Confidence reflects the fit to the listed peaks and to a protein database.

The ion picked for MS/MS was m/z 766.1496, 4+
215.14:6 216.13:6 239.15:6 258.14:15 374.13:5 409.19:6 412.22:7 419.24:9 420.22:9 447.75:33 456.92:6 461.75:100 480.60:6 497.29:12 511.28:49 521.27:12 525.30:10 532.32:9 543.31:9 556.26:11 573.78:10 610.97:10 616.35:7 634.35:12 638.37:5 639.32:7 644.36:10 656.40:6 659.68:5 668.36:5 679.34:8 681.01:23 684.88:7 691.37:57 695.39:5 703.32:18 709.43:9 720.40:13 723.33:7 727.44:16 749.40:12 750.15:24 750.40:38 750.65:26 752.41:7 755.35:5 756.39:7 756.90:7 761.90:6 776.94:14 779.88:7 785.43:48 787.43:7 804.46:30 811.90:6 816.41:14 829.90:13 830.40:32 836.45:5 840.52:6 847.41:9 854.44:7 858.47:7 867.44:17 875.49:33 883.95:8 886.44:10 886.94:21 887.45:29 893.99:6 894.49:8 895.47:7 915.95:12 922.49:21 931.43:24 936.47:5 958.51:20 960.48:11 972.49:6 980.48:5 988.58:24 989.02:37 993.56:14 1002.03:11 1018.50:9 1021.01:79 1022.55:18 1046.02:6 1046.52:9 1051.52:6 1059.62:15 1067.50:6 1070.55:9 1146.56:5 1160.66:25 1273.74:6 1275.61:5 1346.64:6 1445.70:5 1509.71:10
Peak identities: 409.19 y3 | 556.26 y4 | 703.32 y5 | 816.41 y6 | 931.43 y7 | 1146.56 y9 | 573.78 y9++ | 1275.61 y10 | 1346.64 y11 | 1509.71 y12 | 755.35 y12++ | 811.90 y13++ | 847.41 y14++ | 915.95 y15++ | 610.97 y15+++ | 972.49 y16++ | 1021.01 y17++ | 681.01 y17+++ | 1070.55 y18++ | 638.37 b6 | 785.43 b7 | 922.49 b8 | 461.75 b8++ | 511.28 b9++ | 616.35 b11++ | 684.88 b12++ | 456.92 b12+++ | 720.40 b13++ | 480.60 b13+++ | 776.94 b14++ | 858.47 b15++ | 893.99 b16++ | 958.51 b17++ | 1002.03 b18++ | 668.36 b18+++ | 749.40 b20+++ | 752.41 y6-CH4SO | 867.44 y7-CH4SO | 521.27 y8-H2O++ | 1445.70 y12-CH4SO | 883.95 y15-CH4SO++ | 989.02 y17-CH4SO++ | 239.15 b2-NH3 | 894.49 a8 | 750.15 precursor-CH4SO++++ | 761.90 precursor-NH3++++ | 216.13 SK internal | 419.24 PLHA internal | 532.32 PLHAI internal | 695.39 PLHAIY internal | 750.40 precursor-CH4SO++++ 13C | 750.65 precursor-CH4SO++++ 13C2
Call: VRPGEVFHVPLHAIYAESKDLFFSM(ox)R
Conf.: 99%
Explained intensity: 57%
Bond coverage: 18 of 25
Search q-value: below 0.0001
Taxon: Drosophila melanogaster
Order not shown by the fragments: V1-V6, S24-R26

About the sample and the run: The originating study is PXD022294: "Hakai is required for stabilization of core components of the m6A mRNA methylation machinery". The sample was obtained from Drosophila melanogaster. Sample details: strain: S2R+; material: cells; genotype: control knockdown (lacZ dsRNA). Digestion of the proteins employed trypsin. How were the spectra acquired? On Q Exactive Plus, using HCD.